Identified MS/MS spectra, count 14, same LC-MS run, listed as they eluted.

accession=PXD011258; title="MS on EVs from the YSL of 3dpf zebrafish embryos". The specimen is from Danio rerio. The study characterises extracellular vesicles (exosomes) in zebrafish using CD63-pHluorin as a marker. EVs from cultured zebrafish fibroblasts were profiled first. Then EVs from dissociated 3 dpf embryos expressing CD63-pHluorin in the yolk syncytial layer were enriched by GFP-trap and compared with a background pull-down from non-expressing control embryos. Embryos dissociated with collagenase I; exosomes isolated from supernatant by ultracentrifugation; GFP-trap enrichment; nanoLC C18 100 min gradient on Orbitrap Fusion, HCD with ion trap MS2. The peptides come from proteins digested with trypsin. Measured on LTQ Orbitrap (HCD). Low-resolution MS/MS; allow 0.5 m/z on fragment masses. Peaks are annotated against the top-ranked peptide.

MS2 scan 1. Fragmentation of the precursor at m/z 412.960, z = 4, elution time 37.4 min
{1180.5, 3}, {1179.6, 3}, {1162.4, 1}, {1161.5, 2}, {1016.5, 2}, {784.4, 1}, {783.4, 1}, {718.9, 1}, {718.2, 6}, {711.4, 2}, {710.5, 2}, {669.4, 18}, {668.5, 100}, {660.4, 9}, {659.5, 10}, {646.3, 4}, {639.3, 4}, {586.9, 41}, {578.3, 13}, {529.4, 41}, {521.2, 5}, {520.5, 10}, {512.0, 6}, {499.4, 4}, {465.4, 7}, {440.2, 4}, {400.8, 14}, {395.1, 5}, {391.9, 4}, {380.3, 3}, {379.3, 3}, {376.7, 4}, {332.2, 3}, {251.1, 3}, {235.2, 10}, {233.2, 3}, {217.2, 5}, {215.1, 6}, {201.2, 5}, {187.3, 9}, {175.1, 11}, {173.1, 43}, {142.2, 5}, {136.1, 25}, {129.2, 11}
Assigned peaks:
m/z 175.1: y1
m/z 332.2: y5^2
m/z 400.8: y6^2
m/z 465.4: y7^2
m/z 529.4: y8^2
m/z 586.9: y9^2
m/z 668.5: y10^2
m/z 718.2: y11^2
m/z 215.1: b2
m/z 499.4: y4-17
m/z 646.3: y5-17
m/z 520.5: y8-18^2
m/z 187.3: a2
m/z 659.5: y10-18^2 or b11^2
m/z 136.1: imm Y
Rank 1: ITVYDQEHFQGRR
Reliability: confident
Other candidates: -

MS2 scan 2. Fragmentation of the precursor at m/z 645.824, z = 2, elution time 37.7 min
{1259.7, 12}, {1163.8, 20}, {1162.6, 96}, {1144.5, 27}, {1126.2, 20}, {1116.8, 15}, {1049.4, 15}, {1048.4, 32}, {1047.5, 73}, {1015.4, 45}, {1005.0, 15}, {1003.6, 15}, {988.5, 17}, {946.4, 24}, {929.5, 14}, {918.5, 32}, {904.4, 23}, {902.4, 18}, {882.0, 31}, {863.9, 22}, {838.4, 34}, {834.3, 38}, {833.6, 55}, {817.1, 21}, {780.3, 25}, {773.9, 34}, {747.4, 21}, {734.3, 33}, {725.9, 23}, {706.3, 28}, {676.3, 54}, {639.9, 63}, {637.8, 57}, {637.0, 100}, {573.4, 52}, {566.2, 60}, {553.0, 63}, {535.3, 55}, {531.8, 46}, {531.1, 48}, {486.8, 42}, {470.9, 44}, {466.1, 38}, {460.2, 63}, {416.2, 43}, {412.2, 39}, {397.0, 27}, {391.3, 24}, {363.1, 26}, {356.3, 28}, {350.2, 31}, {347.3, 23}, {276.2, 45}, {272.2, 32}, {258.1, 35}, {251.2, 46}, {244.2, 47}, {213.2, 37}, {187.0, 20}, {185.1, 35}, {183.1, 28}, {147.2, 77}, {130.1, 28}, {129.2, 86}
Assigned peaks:
m/z 147.2: y1
m/z 276.2: y2
m/z 460.2: y4
m/z 676.3: y6
m/z 918.5: y8
m/z 1047.5: y9
m/z 1162.6: y10
m/z 244.2: b2
m/z 902.4: b8
m/z 1015.4: b9
m/z 1144.5: b10
m/z 129.2: y1-18
m/z 356.3: b3-17
m/z 637.0: parent-18^2
m/z 1048.4: y9+i
Rank 1: KDEELSEALEK
Reliability: confident
Other candidates: -

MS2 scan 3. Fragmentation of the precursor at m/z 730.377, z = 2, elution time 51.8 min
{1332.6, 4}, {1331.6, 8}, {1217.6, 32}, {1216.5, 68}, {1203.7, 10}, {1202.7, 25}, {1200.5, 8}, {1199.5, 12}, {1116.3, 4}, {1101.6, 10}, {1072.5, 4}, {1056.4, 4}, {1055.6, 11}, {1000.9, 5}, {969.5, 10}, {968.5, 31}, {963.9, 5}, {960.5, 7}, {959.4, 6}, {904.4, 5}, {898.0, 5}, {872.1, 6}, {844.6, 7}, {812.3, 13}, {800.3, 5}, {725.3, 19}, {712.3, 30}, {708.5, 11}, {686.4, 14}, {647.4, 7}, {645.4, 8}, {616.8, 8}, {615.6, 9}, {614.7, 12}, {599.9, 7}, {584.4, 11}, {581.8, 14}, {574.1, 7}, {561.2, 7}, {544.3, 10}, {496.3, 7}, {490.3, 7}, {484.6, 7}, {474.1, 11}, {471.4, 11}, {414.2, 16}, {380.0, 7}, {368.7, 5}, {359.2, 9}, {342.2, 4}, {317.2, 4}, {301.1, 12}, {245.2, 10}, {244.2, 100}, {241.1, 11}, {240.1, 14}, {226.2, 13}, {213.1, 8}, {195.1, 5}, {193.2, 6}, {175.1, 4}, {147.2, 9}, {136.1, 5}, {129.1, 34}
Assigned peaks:
m/z 147.2: y1
m/z 244.2: y2
m/z 359.2: y3
m/z 800.3: y7
m/z 968.5: y9
m/z 1055.6: y10
m/z 1202.7: y11
m/z 1331.6: y12
m/z 1101.6: b10
m/z 1216.5: b11
m/z 129.1: y1-18
m/z 226.2: y2-18
m/z 240.1: b2-18
m/z 1199.5: b11-17
m/z 561.2: a5
m/z 474.1: y4 or b4-18
m/z 1056.4: y10+i
m/z 1200.5: b11-17+i
m/z 1203.7: y11+i
m/z 1217.6: b11+i
m/z 1332.6: y12+i
Rank 1: KEFSPAVNLDDPK
Reliability: confident
Other candidates: -

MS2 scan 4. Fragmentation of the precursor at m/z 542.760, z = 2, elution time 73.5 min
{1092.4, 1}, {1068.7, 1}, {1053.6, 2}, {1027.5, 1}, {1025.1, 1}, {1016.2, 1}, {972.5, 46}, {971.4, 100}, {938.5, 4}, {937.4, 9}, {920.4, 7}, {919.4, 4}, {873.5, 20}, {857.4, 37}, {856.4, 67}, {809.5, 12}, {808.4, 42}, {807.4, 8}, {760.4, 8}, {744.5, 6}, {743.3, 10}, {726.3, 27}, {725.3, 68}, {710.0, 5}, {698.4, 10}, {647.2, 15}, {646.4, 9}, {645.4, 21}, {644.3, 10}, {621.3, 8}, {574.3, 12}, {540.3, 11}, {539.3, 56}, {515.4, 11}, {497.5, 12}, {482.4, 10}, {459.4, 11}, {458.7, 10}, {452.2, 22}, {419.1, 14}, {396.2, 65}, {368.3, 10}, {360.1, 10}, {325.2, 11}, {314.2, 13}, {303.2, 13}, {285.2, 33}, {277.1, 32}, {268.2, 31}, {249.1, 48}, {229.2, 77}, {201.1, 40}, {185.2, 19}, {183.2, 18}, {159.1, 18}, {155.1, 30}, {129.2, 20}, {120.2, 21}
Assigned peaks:
m/z 452.2: y4
m/z 539.3: y5
m/z 725.3: y6
m/z 856.4: y7
m/z 971.4: y8
m/z 229.2: b2
m/z 360.1: b3
m/z 920.4: b8-18
m/z 201.1: a2
m/z 159.1: imm W
m/z 540.3: y5+i
m/z 726.3: y6+i
m/z 857.4: y7+i
m/z 972.5: y8+i
Rank 1: IDMWSYAAK
Reliability: confident
Other candidates: -

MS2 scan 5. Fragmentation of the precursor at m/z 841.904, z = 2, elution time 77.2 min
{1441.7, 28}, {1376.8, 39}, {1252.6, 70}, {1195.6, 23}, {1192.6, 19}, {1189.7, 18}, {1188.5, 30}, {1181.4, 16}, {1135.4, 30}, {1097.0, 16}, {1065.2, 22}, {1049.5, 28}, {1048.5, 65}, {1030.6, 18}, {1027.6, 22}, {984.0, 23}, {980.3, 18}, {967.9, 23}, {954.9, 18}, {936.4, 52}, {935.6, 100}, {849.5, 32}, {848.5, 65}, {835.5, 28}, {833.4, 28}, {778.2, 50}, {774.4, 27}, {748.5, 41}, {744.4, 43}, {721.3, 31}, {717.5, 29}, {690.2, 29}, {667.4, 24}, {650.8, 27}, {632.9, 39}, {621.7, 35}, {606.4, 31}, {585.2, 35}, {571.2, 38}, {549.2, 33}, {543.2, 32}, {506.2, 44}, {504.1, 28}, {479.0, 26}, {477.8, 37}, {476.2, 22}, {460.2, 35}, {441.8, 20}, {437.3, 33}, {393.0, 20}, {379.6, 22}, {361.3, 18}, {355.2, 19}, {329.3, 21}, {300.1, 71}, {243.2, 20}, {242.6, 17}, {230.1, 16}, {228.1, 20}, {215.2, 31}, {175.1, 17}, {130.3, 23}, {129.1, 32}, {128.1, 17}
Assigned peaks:
m/z 361.3: y3
m/z 476.2: y4
m/z 690.2: y6
m/z 848.5: y8
m/z 935.6: y9
m/z 1048.5: y10
m/z 1195.6: y11
m/z 1252.6: y12
m/z 721.3: y14^2
m/z 300.1: b3
m/z 748.5: b7
m/z 835.5: b8
m/z 129.1: y1-18
m/z 774.4: y7-17
m/z 1030.6: y10-18
m/z 215.2: a2
m/z 460.2: a5
m/z 243.2: b2 or y2-17
m/z 849.5: y8+i
m/z 1049.5: y10+i
Rank 1: IEGMGM[Oxidation]ISGTVDDTLK
Reliability: probable
Other candidates: IEGM[Oxidation]GMISGTVDDTLK [unlikely]

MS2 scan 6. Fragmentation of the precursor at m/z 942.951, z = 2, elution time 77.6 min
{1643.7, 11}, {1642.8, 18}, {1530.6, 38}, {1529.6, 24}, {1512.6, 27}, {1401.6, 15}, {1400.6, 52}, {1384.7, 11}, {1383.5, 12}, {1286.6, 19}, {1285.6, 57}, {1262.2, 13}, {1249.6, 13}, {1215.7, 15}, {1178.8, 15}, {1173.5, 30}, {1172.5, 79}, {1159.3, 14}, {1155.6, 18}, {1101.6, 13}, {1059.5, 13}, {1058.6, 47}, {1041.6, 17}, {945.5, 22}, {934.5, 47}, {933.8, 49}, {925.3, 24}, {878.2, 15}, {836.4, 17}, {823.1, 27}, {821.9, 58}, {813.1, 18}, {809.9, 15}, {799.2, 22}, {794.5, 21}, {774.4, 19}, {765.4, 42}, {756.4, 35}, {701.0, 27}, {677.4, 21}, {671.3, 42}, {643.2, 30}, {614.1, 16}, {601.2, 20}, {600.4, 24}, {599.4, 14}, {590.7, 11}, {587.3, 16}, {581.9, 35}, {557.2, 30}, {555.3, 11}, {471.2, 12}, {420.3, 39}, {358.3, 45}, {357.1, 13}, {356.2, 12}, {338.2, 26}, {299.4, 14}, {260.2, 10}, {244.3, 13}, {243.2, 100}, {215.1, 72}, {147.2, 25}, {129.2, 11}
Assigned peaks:
m/z 147.2: y1
m/z 260.2: y2
m/z 420.3: y3
m/z 557.2: y4
m/z 671.3: y5
m/z 1058.6: y8
m/z 1172.5: y9
m/z 1285.6: y10
m/z 643.2: y10^2
m/z 1400.6: y11
m/z 701.0: y11^2
m/z 1529.6: y12
m/z 765.4: y12^2
m/z 1642.8: y13
m/z 821.9: y13^2
m/z 243.2: b2
m/z 356.2: b3
m/z 600.4: b5
m/z 1101.6: b9
m/z 129.2: y1-18
m/z 1041.6: y8-17
m/z 1155.6: y9-17
m/z 1512.6: y12-17
m/z 338.2: b3-18
m/z 215.1: a2
m/z 933.8: parent-18^2
m/z 1059.5: y8+i
m/z 1173.5: y9+i
m/z 1286.6: y10+i
m/z 1401.6: y11+i
m/z 1643.7: y13+i
Rank 1: EIIEDLNNC[Carbamidomethyl]LNHC[Carbamidomethyl]IK
Reliability: confident
Other candidates: -

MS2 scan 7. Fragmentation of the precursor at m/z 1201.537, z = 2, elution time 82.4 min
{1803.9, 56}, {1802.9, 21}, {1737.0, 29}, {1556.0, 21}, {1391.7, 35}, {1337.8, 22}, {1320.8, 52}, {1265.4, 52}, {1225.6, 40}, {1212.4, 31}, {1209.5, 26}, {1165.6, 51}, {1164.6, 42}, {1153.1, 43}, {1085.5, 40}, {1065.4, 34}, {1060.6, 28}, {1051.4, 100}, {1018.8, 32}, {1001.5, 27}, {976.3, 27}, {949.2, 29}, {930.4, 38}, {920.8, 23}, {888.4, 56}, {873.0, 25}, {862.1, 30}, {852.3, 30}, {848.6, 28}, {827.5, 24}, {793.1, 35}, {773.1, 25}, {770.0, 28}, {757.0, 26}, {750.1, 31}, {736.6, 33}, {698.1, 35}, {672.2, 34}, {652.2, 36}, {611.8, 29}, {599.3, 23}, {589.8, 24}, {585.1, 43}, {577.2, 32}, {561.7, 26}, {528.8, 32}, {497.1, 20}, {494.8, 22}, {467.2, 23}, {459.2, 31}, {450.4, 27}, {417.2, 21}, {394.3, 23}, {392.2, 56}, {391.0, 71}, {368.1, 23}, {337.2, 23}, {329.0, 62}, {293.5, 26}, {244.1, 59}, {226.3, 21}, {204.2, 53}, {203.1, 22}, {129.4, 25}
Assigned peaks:
m/z 577.2: y5
m/z 852.3: y7
m/z 1051.4: y9
m/z 1164.6: y10
m/z 1391.7: y12
m/z 244.1: b2
m/z 391.0: b3
m/z 949.2: y16-18^2
Rank 1: NEM[Oxidation]PISC[Carbamidomethyl]YQVLAQDC[Carbamidomethyl]TSELK
Reliability: probable
Other candidates: -

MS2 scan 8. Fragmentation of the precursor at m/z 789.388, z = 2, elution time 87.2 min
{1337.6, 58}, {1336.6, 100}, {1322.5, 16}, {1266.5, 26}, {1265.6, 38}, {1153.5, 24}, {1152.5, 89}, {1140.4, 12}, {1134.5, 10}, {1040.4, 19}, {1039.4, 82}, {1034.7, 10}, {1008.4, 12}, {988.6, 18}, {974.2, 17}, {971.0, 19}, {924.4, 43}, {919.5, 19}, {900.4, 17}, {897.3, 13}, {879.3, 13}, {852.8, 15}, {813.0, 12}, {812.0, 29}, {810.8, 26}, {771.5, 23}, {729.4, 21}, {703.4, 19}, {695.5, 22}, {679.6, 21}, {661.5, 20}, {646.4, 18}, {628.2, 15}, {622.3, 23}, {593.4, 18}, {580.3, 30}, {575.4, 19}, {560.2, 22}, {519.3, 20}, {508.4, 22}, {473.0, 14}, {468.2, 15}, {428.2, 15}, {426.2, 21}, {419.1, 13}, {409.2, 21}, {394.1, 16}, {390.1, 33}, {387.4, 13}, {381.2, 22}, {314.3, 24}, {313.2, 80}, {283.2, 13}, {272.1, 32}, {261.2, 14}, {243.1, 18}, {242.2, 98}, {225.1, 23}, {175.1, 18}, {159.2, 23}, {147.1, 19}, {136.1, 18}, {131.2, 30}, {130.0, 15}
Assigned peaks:
m/z 147.1: y1
m/z 390.1: y4
m/z 519.3: y5
m/z 924.4: y8
m/z 1039.4: y9
m/z 1152.5: y10
m/z 1265.6: y11
m/z 1336.6: y12
m/z 242.2: b2
m/z 313.2: b3
m/z 426.2: b4
m/z 130.0: y1-17
m/z 1134.5: y10-18
m/z 225.1: b2-17
m/z 409.2: b4-17
m/z 1040.4: y9+i
m/z 1153.5: y10+i
m/z 1266.5: y11+i
m/z 1337.6: y12+i
Rank 1: LQALLDFEEEGGEK
Reliability: confident
Other candidates: -

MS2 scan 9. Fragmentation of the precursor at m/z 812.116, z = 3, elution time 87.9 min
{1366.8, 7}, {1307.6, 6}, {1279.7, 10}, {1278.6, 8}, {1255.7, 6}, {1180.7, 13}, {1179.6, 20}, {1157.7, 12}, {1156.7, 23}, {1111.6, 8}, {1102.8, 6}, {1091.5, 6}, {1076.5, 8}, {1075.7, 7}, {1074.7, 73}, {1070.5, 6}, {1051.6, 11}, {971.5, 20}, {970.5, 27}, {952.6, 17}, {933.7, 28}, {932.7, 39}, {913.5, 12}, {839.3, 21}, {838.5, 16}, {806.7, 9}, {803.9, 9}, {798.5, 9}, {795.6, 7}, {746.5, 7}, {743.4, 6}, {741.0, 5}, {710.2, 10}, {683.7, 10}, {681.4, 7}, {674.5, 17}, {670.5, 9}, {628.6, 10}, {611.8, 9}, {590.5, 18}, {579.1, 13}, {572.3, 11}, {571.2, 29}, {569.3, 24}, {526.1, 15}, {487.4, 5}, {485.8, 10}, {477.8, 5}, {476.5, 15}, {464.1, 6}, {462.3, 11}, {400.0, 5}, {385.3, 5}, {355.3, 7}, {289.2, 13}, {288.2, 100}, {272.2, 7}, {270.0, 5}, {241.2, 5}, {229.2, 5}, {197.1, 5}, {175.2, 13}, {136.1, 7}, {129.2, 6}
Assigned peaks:
m/z 175.2: y1
m/z 288.2: y2
m/z 571.2: y5
m/z 670.5: y6
m/z 798.5: y7
m/z 400.0: y7^2
m/z 913.5: y8
m/z 970.5: y9
m/z 485.8: y9^2
m/z 1156.7: y11
m/z 579.1: y11^2
m/z 1255.7: y12
m/z 628.6: y12^2
m/z 462.3: y13^3
m/z 569.3: b5
m/z 838.5: b8
m/z 476.5: b9^2
m/z 526.1: b10^2
m/z 1179.6: b11
m/z 1278.6: b12
m/z 683.7: b13^2
m/z 932.7: b18^2
m/z 385.3: y3-18
m/z 952.6: y9-18
m/z 1051.6: y10-18
m/z 1366.8: y13-18
m/z 674.5: b13-18^2
m/z 590.5: b11^2 or y17^3
m/z 572.3: y5+i
m/z 971.5: y9+i
m/z 1157.7: y11+i
m/z 1180.7: b11+i
Rank 1: AREIVPGDIVEVSVGDKVPADIR
Reliability: confident
Other candidates: -

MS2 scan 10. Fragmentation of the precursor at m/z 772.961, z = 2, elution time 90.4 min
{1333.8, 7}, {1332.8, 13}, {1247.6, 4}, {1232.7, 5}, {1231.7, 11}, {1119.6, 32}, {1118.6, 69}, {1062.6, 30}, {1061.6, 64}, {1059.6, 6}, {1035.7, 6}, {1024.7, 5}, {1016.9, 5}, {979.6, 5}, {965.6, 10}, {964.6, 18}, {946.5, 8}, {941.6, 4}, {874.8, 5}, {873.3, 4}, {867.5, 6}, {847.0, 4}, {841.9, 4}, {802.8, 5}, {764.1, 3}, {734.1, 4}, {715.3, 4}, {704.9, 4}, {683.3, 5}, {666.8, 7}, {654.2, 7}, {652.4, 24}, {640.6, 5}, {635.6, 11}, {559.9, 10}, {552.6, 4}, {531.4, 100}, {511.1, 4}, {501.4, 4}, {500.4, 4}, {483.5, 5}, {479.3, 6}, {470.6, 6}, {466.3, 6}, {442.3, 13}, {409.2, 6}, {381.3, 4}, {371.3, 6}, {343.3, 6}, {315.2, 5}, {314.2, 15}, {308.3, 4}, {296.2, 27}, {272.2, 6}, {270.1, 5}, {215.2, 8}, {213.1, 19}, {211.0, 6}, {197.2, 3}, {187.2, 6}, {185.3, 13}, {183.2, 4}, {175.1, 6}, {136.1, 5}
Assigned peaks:
m/z 175.1: y1
m/z 442.3: y4
m/z 652.4: y6
m/z 867.5: y8
m/z 964.6: y9
m/z 1061.6: y10
m/z 531.4: y10^2
m/z 1118.6: y11
m/z 559.9: y11^2
m/z 1231.7: y12
m/z 1332.8: y13
m/z 666.8: y13^2
m/z 213.1: b2
m/z 314.2: b3
m/z 270.1: y2-18
m/z 946.5: y9-18
m/z 296.2: b3-18
m/z 409.2: b4-18
m/z 466.3: b5-18
m/z 185.3: a2
m/z 764.1: parent-18^2
m/z 965.6: y9+i
m/z 1062.6: y10+i
m/z 1119.6: y11+i
m/z 1232.7: y12+i
m/z 1333.8: y13+i
Rank 1: VITLGPPSQPIGPIR
Reliability: confident
Other candidates: -

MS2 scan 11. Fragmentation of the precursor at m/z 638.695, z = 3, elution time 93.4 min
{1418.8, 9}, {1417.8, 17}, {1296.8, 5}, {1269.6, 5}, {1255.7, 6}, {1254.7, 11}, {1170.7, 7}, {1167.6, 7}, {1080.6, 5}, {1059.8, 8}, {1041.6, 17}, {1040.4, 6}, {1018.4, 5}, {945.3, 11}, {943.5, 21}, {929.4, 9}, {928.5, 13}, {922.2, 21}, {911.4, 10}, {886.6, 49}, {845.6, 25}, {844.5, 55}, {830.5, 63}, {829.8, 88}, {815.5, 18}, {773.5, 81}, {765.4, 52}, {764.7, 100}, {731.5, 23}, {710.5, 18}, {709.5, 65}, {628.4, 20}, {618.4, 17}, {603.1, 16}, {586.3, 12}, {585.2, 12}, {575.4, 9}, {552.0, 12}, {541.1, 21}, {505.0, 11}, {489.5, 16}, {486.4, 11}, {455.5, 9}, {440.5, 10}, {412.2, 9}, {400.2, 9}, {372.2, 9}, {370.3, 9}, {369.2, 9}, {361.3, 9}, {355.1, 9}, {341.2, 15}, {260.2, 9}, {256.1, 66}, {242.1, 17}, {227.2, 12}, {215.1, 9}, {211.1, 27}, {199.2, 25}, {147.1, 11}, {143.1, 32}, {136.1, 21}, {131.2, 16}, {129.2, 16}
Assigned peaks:
m/z 147.1: y1
m/z 260.2: y2
m/z 361.3: y3
m/z 618.4: y5
m/z 731.5: y6
m/z 844.5: y7
m/z 1080.6: y9
m/z 541.1: y9^2
m/z 1167.6: y10
m/z 1254.7: y11
m/z 1417.8: y12
m/z 709.5: y12^2
m/z 773.5: y13^2
m/z 829.8: y14^2
m/z 886.6: y15^2
m/z 922.2: y16^2
m/z 143.1: b2
m/z 256.1: b3
m/z 369.2: b4
m/z 486.4: b9^2
m/z 1296.8: b12
m/z 129.2: y1-18
m/z 242.1: y2-18
m/z 575.4: y10-18^2
m/z 764.7: y13-18^2
m/z 943.5: y8 or a9
m/z 136.1: imm Y
m/z 845.6: y7+i
m/z 1255.7: y11+i
m/z 1418.8: y12+i
Rank 1: AALLQYSSHVIIEQTLK
Reliability: confident
Other candidates: -

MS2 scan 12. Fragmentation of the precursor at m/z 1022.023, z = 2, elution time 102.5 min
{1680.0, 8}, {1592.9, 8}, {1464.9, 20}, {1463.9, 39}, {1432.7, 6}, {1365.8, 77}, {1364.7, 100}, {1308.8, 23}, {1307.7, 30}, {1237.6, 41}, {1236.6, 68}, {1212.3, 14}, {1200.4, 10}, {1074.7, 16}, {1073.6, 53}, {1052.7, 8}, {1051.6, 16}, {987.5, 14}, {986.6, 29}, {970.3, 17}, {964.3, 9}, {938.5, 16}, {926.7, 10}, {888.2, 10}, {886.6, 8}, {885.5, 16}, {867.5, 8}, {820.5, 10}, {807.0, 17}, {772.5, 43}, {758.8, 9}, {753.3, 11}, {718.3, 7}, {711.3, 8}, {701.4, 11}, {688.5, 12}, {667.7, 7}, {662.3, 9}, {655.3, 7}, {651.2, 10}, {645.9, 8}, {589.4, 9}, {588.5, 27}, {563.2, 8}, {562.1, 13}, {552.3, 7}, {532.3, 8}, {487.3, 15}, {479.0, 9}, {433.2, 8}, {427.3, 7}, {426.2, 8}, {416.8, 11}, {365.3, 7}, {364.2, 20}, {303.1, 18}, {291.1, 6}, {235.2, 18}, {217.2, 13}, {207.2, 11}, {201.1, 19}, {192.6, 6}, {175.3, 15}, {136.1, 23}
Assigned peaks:
m/z 175.3: y1
m/z 303.1: y2
m/z 487.3: y4
m/z 588.5: y5
m/z 701.4: y6
m/z 772.5: y7
m/z 885.5: y8
m/z 986.6: y9
m/z 1073.6: y10
m/z 1236.6: y11
m/z 1307.7: y12
m/z 1364.7: y13
m/z 1463.9: y14
m/z 1592.9: y15
m/z 1680.0: y16
m/z 235.2: b2
m/z 364.2: b3
m/z 970.3: b9
m/z 867.5: y8-18
m/z 217.2: b2-18
m/z 433.2: b4-18
m/z 562.1: b5-18
m/z 718.3: b7-18
m/z 207.2: a2
m/z 552.3: a5
m/z 651.2: a6
m/z 365.3: b3+i
m/z 589.4: y5+i
m/z 886.6: y8+i
m/z 987.5: y9+i
m/z 1074.7: y10+i
m/z 1237.6: y11+i
m/z 1308.8: y12+i
m/z 1365.8: y13+i
m/z 1464.9: y14+i
Rank 1: YAESEVGAYSTIAITALQR
Reliability: confident
Other candidates: -

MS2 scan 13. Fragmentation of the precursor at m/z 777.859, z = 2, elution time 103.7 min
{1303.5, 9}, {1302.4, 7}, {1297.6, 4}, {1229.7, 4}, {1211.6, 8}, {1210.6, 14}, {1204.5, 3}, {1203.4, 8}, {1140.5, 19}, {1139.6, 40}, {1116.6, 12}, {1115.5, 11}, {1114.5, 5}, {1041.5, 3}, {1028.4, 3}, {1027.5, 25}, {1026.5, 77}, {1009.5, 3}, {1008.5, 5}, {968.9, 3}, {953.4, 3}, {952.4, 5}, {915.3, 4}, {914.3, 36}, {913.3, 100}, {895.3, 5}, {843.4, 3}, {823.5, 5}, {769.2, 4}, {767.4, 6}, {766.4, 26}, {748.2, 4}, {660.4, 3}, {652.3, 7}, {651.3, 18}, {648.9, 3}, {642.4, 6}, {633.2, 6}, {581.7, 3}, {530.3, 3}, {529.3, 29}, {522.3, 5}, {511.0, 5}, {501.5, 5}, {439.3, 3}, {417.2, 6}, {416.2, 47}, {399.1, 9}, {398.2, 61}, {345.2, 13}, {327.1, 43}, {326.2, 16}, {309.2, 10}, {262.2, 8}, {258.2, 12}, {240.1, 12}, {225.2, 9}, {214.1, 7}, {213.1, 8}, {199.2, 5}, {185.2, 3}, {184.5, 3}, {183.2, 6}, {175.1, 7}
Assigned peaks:
m/z 175.1: y1
m/z 262.2: y2
m/z 522.3: y4
m/z 651.3: y5
m/z 766.4: y6
m/z 913.3: y7
m/z 1026.5: y8
m/z 1139.6: y9
m/z 1210.6: y10
m/z 1297.6: y11
m/z 258.2: b3
m/z 345.2: b4
m/z 416.2: b5
m/z 529.3: b6
m/z 642.4: b7
m/z 633.2: y5-18
m/z 895.3: y7-18
m/z 1008.5: y8-18
m/z 183.2: b2-18
m/z 240.1: b3-18
m/z 327.1: b4-18
m/z 398.2: b5-18
m/z 399.1: b5-18+i
m/z 417.2: b5+i
m/z 530.3: b6+i
m/z 652.3: y5+i
m/z 767.4: y6+i
m/z 914.3: y7+i
m/z 1027.5: y8+i
m/z 1140.5: y9+i
m/z 1211.6: y10+i
Rank 1: [Acetyl]-ASGSALIFDEEMSR
Reliability: confident
Other candidates: -

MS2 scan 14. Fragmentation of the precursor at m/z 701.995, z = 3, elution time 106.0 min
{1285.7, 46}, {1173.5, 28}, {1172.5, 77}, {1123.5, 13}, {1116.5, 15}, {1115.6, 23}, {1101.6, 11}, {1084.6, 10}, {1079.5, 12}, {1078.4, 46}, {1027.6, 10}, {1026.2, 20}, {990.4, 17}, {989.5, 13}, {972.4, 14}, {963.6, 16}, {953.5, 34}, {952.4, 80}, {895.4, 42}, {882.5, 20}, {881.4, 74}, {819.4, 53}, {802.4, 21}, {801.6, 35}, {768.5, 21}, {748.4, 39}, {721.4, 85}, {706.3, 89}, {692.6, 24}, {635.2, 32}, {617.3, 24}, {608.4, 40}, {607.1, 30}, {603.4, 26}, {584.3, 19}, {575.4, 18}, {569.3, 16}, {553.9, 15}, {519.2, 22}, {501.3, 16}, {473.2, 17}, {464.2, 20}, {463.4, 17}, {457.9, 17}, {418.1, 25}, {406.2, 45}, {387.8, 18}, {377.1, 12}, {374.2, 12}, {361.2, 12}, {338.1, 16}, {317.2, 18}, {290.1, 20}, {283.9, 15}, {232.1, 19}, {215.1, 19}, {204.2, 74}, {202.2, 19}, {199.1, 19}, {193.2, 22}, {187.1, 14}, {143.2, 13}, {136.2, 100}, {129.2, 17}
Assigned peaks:
m/z 204.2: y2
m/z 317.2: y3
m/z 464.2: y4
m/z 721.4: y6
m/z 361.2: y6^2
m/z 881.4: y7
m/z 952.4: y8
m/z 1115.6: y9
m/z 1172.5: y10
m/z 1285.7: y11
m/z 706.3: b6
m/z 819.4: b7
m/z 989.5: b9
m/z 692.6: b12^2
m/z 187.1: y2-17
m/z 575.4: y5-17
m/z 972.4: b9-17
m/z 603.4: b11-18^2
m/z 136.2: imm Y
m/z 882.5: y7+i
m/z 953.5: y8+i
m/z 1116.5: y9+i
m/z 1173.5: y10+i
Rank 1: VM[Oxidation]TDNELLGYAC[Carbamidomethyl]EQFLGK
Reliability: confident
Other candidates: -